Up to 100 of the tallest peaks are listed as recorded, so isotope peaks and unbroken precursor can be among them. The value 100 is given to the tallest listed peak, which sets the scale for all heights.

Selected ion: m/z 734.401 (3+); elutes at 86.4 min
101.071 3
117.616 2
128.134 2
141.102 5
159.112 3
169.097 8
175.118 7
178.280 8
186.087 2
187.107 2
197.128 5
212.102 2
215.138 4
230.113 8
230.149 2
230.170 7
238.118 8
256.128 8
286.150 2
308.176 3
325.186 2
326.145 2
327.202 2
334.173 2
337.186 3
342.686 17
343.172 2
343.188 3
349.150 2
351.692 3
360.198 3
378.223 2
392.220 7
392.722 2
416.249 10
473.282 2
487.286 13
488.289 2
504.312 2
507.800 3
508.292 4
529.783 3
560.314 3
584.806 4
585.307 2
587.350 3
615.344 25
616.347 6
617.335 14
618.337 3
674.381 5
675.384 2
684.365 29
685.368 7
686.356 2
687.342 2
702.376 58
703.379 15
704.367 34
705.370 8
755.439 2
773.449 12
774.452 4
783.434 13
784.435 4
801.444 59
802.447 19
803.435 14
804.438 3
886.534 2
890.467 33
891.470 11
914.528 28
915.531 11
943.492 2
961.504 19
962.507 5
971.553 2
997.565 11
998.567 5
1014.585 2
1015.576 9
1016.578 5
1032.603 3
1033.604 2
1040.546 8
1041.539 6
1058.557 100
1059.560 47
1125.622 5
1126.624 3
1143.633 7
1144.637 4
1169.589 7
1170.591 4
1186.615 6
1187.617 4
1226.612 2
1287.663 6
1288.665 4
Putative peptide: [TMT6plex]-WAQSVLTQPASVSGSLGQR (99%)
Mods: a TMT 6/10/11-plex tag on the N-terminus; Elemental formula: C93[13C]4H158N27[15N]O30; Calculated mass: 2200.1803 Da; Matched intensity: 90%; Stretches of unproven order: G17-Q18
Annotated peaks: 101.071 [immonium Q]; 128.134 [reporter ion]; 141.102 [int PA-CO]; 159.112 [int SV-CO]; 169.097 [int PA]; 175.118 [y1]; 186.087 [int GQ]; 187.107 [int SV]; 197.128 [int LT-H2O]; 212.102 [int TQ-H2O]; 215.138 [int LT]; 230.113 [int TQ]; 230.170 [tag ion]; 238.118 [int PAS-H2O]; 256.128 [int PAS]; 286.150 [y2-NH3]; 343.172 [y3-NH3]; 360.198 [y3]; 416.249 [b1]; 473.282 [y4]; 487.286 [b2]; 488.289 [b2 13C]; 529.783 [y11(2+)]; 560.314 [y5]; 584.806 [y12-H2O(2+)]; 585.307 [y12-H2O(2+) 13C]; 587.350 [a3]; 615.344 [b3]; 616.347 [b3 13C]; 617.335 [y6]; 618.337 [y6 13C]; 674.381 [a4]; 675.384 [a4 13C]; 684.365 [b4-H2O]; 685.368 [b4-H2O 13C]; 686.356 [y7-H2O]; 687.342 [y7-NH3]; 702.376 [b4]; 703.379 [b4 13C]; 704.367 [y7]; 705.370 [y7 13C]; 773.449 [a5]; 774.452 [a5 13C]; 783.434 [b5-H2O]; 784.435 [b5-H2O 13C]; 801.444 [b5]; 802.447 [b5 13C]; 803.435 [y8]; 804.438 [y8 13C]; 886.534 [a6]; 890.467 [y9]; 891.470 [y9 13C]; 914.528 [b6]; 915.531 [b6 13C]; 943.492 [y10-H2O]; 961.504 [y10]; 962.507 [y10 13C]; 997.565 [b7-H2O]; 998.567 [b7-H2O 13C]; 1015.576 [b7]; 1016.578 [b7 13C]; 1040.546 [y11-H2O]; 1058.557 [y11]; 1059.560 [y11 13C]; 1125.622 [b8-H2O]; 1126.624 [b8-H2O 13C]; 1143.633 [b8]; 1144.637 [b8 13C]; 1169.589 [y12-NH3]; 1170.591 [y12-NH3 13C]; 1186.615 [y12]; 1187.617 [y12 13C]; 1287.663 [y13]; 1288.665 [y13 13C]

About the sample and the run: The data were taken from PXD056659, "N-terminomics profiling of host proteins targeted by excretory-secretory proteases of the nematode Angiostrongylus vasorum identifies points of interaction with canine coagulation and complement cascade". Species in the dataset: Canis lupus familiaris and Angiostrongylus vasorum. Digest: trypsin. Precursors were fragmented using HCD; instrument: Orbitrap Fusion Lumos.